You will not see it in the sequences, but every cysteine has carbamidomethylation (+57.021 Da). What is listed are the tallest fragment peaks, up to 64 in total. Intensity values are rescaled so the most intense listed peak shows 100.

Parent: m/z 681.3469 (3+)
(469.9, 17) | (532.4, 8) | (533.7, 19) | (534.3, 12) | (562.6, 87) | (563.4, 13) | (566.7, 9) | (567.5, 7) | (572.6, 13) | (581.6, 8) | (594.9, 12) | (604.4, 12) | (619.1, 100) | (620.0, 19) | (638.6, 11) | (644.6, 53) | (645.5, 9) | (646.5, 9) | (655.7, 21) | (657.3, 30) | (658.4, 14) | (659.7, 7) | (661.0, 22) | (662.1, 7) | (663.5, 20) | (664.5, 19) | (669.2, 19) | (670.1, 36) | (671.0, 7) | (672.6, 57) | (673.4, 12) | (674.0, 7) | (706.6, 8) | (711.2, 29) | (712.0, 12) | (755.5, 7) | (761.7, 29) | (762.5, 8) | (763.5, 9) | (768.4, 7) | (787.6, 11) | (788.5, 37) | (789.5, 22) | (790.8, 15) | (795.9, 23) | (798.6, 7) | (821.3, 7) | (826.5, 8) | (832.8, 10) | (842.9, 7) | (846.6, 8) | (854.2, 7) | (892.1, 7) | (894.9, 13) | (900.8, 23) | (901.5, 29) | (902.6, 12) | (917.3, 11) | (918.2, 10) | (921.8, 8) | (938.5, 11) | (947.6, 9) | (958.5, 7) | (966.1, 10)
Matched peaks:
938.5: y7
533.7: y8^2 +K
619.1: y10^2 +IG
711.2: y12^2 +AL
761.7: y13^2 +T
842.9: y14^2 +Y
958.5: b9-18
672.6: b12-18^2
562.6: y9^2 or y14^3
Candidate peptides:
1. ELDYTALIGKPCEITYR | 0.99
Chemical formula: C91H144N22O29S
Monoisotopic mass: 2041.0190 Da
Matched intensity: 31%
Bonds covered: 6 of 16
Neutral mass: 2041.019 Da
Order not shown by the fragments: E1-D3, A6-L7, I8-G9, P11-R17

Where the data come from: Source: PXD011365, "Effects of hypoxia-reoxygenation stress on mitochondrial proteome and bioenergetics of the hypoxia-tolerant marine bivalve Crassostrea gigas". Species: Magallana gigas. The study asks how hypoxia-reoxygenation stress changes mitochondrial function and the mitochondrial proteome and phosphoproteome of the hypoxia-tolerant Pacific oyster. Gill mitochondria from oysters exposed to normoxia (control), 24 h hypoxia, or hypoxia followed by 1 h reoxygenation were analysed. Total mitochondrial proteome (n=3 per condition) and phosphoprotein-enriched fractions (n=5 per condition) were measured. Experimental condition: material: gill mitochondria; extract: phosphoprotein-enriched mitochondrial proteins. The proteins were cleaved with trypsin. Fragment tolerance: 0.5 m/z.